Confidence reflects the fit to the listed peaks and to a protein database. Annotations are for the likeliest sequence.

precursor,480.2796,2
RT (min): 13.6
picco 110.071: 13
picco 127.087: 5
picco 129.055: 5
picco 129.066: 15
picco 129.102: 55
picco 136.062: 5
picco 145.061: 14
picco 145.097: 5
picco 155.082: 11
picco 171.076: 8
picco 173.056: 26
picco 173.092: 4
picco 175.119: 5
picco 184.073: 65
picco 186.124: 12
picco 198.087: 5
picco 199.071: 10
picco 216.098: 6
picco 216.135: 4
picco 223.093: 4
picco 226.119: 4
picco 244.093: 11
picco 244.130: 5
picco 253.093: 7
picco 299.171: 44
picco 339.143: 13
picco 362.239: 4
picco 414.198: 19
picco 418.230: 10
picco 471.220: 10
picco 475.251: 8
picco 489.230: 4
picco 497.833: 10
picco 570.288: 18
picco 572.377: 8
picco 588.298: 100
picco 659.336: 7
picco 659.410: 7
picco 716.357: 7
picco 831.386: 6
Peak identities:
ion	m/z
y1-H2O	129.10
a2	145.10
b2-H2O	155.08
b2	173.09
y3	362.24
y5	572.38
y6	659.41
Likeliest peptide: ATQSPISKK [high]
Elemental formula: C41H74N12O14
Intensity explained: 16%
Bonds covered: 4 of 8
Species: Homo sapiens
Measured neutral mass: 958.545 Da
Order not fixed by the main ion series: A1-T2, P5-I6, S7-K9

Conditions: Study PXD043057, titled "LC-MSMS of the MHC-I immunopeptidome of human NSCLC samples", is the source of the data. The sample is from Homo sapiens. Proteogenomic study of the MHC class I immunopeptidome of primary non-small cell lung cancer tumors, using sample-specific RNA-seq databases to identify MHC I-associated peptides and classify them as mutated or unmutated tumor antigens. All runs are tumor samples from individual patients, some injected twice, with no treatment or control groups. The analysis was done without digesting the sample with a protease. Measured on orbitrap.